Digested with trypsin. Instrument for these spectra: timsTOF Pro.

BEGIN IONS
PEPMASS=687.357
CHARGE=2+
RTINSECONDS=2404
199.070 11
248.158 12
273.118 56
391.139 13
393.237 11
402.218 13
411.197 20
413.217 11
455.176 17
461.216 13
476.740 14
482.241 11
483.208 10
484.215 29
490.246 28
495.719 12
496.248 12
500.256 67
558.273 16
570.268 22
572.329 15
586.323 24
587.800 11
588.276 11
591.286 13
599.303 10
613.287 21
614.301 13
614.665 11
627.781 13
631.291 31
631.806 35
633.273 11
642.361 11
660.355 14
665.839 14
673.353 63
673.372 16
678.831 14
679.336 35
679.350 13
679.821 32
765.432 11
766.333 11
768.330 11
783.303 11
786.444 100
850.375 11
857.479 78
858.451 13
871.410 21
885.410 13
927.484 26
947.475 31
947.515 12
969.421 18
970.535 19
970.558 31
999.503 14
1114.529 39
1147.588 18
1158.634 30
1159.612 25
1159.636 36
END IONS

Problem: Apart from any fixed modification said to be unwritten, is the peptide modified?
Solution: Nope.

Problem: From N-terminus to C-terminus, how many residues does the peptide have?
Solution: It contains 13 residues.

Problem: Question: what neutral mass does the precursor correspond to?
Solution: The m/z less the proton mass (1.00728), all multiplied by 2, is 1372.699 Da.

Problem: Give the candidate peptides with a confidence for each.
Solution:
#1 SQGMLALSISPNR (prob. 99%)

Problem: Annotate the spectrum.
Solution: y7 786.444; y8 857.479; b3 273.118; y11 iso1 1159.636; y9 970.558; y11 1158.634; y5 586.323; b6-H2O 570.268; y6 673.372; b6 588.276; b2-NH3 199.070

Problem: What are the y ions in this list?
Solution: y5, y6, y7, y8, y9 and y11.

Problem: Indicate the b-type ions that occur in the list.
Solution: b3 and b6.

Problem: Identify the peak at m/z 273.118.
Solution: The m/z 273.118 peak is b3, meaning the first 3 residues (SQG), charge 1+.

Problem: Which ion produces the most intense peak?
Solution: m/z 786.444 is labelled y7, which refers to the last 7 residues (LSISPNR), charge 1+.